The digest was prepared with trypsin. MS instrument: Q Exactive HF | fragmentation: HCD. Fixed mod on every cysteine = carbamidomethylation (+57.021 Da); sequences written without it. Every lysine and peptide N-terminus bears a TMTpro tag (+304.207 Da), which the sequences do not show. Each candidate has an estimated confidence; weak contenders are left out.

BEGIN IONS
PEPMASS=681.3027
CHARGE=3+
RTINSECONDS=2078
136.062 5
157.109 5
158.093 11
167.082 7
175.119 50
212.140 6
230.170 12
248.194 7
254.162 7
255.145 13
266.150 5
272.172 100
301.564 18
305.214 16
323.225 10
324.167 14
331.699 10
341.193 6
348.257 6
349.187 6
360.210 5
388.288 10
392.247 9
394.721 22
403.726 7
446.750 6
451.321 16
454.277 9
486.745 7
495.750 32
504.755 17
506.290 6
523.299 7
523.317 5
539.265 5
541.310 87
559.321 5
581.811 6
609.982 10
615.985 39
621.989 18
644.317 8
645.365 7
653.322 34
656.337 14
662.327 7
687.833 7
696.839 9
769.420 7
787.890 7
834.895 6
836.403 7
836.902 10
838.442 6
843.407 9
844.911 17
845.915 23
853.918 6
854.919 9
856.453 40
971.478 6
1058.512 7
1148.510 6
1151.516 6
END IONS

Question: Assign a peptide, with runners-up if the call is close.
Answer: SNRGS(+79.97)SDSLDSLS(+79.97)PR
Chance of being right: 0.95
Other contenders: none in contention

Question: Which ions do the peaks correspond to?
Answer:
y1-H2O	157.109
y1-NH3	158.093
y1	175.119
y2-H2O	254.162
y2-NH3	255.145
y2	272.172
intact tag	305.214
b3^2	331.699
y3-H3PO4	341.193
b4^2	360.210
b1	392.247
b5-H3PO4^2	394.721
y4-H3PO4	454.277
b7-H3PO4^2	495.750
b2	506.290
b8-H3PO4^2	539.265
y5-H3PO4	541.310
b3-NH3	645.365
b10-H3PO4^2	653.322
y6-H3PO4	656.337
b11-H3PO4^2	696.839
y7-H3PO4	769.420
y8-H3PO4	856.453
y9-H3PO4	971.478
y10-H3PO4	1058.512